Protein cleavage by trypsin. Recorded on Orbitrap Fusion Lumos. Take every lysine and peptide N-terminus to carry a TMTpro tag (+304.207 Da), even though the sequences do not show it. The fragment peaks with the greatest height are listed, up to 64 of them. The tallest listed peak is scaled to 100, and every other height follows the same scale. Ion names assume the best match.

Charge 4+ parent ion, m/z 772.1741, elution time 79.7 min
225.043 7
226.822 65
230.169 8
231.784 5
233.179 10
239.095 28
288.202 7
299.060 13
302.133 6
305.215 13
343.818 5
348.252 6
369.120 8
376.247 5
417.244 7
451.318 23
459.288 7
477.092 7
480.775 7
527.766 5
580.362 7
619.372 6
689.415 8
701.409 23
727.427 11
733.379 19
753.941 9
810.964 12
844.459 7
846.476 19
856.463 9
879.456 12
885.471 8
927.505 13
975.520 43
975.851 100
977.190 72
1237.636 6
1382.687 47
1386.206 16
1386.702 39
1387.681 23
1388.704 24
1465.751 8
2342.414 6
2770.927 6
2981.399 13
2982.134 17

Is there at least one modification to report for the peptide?
None.

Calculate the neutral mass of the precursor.
Using (m/z − 1.00728) × 4, the mass is 3084.667 Da.

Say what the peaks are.
* 305.215 = intact tag
* 348.252 = a1
* 376.247 = b1
* 451.318 = y1
* 480.775 = b6^2
* 580.362 = y2
* 689.415 = b4
* 727.427 = y3
* 733.379 = b11^2
* 753.941 = y7^2
* 810.964 = y8^2
* 856.463 = y4
* 927.505 = y5
* 1465.751 = b11

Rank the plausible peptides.
AAIERDFGSVDNFKAEFEK
Chance of being right: 0.99
Lower-ranked matches: none

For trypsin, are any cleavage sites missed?
2 missed: after R5 and K14.

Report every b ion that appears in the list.
b1, b4, b6 and b11.

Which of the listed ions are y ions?
y1, y2, y3, y4, y5, y7 and y8.

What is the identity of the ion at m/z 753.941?
Assignment for m/z 753.941: y7^2, i.e. the last 7 residues (FKAEFEK), charge 2+.